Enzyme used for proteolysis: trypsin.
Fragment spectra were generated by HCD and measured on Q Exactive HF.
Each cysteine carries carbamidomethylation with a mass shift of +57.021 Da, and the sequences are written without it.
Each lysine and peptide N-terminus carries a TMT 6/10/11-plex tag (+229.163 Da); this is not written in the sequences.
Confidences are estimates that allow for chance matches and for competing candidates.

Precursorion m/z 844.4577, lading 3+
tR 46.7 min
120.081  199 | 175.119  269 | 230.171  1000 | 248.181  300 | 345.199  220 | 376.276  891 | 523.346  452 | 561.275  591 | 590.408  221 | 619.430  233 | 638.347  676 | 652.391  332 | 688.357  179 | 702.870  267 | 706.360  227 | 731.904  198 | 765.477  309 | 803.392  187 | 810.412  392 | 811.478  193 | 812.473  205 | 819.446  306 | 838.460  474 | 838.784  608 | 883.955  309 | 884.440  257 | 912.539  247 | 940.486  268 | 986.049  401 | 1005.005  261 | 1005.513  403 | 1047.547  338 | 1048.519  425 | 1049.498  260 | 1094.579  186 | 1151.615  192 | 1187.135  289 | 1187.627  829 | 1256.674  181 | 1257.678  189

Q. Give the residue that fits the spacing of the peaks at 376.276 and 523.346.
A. A difference of 147.070 is observed; it matches phenylalanine (F), residue mass 147.068.

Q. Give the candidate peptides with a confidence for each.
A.
1) DTDIEKDESQFLEFK (prob. 99%)

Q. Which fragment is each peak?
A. tag ion at 230.171; y1 at 376.276; b7^2+ at 638.347; p-NH3^3+ at 838.784; b3 at 561.275; p-H2O^3+ at 838.460; y2 at 523.346; b13^2+ 13C at 1005.513; y12^2+ at 986.049; b10^2+ at 810.412; y3 at 652.391; b11^2+ at 883.955; y4 at 765.477; b12^2+ at 940.486; b8^2+ at 702.870; b13^2+ at 1005.005; y5 at 912.539; b1 at 345.199; immonium F at 120.081; b7-H2O at 1257.678; b5 at 803.392; y8 at 1256.674